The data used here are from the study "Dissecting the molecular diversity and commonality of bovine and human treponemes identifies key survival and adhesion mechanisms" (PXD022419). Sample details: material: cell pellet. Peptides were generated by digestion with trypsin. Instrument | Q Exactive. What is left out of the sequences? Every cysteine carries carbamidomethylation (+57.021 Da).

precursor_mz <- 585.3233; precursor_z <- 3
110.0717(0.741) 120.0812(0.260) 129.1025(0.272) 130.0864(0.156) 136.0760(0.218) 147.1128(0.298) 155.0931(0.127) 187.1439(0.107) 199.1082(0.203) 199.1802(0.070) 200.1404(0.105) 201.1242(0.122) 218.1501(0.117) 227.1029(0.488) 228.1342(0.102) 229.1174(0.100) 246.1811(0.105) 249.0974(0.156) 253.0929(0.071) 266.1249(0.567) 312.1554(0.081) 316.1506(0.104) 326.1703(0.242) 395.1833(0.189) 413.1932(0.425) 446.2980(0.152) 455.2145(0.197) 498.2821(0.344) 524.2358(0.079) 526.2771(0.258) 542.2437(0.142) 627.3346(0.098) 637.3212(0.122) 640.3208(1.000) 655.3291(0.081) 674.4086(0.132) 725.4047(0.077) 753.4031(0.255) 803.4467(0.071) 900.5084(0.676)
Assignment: HQFINITPEVESLVK
ID confidence: firm
Could also be: none in contention
Chemical formula: C80H128N20O24 | Calculated monoisotopic mass: 1752.9410 Da | Matched intensity: 88% | Protein: Secondary thiamine-phosphate synthase enzyme (FUT82_06740, A0A0B7GQJ0) | Order not fixed by the main ion series: H1-Q2, V10-E11, S12-L13
Marked peaks:
y1 147.1128
y2 246.1811
y4 446.2980
y6 674.4086
y7 803.4467
y8 900.5084
b2 266.1249
b3 413.1932
b4 526.2771
b5 640.3208
b6 753.4031
y1-H2O 129.1025
y1-NH3 130.0864
b2-NH3 249.0974
b3-H2O 395.1833
a4 498.2821
a6 725.4047
int(TP) 199.1082
int(IN-CO) 200.1404
int(SL) 201.1242
int(PE) 227.1029
int(IN) 228.1342
int(EV) 229.1174
int(VES) 316.1506
int(PEV) 326.1703
int(PEVE) 455.2145
int(PEVES) 542.2437
int(PEVESL) 655.3291
imm(H) 110.0717
imm(F) 120.0812